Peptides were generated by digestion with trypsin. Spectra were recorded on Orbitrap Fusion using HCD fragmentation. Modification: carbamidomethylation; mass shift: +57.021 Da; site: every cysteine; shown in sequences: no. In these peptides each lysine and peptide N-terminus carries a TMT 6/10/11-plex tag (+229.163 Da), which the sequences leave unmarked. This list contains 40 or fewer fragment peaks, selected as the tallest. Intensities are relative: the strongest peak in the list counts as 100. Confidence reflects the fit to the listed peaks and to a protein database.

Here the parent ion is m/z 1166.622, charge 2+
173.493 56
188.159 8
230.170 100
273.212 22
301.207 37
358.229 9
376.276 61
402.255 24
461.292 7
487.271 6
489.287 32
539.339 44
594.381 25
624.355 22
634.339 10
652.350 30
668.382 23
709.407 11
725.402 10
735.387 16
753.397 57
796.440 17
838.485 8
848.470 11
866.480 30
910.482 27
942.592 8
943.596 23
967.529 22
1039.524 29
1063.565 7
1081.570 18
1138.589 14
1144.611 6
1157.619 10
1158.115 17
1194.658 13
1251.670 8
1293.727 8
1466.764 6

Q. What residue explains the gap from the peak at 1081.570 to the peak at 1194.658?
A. A difference of 113.088 is observed; it matches leucine or isoleucine (L/I), residue mass 113.084.

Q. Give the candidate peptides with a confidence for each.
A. ATSYTITNLVENQEYK - 99%

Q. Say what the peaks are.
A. {"376.276": "y1", "539.339": "y2", "668.382": "y3", "796.440": "y4", "910.482": "y5", "1039.524": "y6", "1138.589": "y7", "1251.670": "y8", "1466.764": "y10", "301.207": "b1", "402.255": "b2", "489.287": "b3", "652.350": "b4", "753.397": "b5", "866.480": "b6", "967.529": "b7", "1081.570": "b8", "1194.658": "b9", "1293.727": "b10", "634.339": "b4-H2O", "735.387": "b5-H2O", "848.470": "b6-H2O", "1063.565": "b8-H2O", "273.212": "a1", "461.292": "a3", "624.355": "a4", "725.402": "a5", "838.485": "a6", "1157.619": "parent-H2O²⁺", "1158.115": "parent-NH3²⁺", "230.170": "tag ion"}

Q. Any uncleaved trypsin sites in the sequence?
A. No, none.

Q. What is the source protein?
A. Titin (A0A480SN35), residues 16588 to 16603 (other genes whose proteins hold it: 19).

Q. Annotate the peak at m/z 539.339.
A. m/z 539.339 is assigned as y2, that is, the last 2 residues (YK), charge 1+.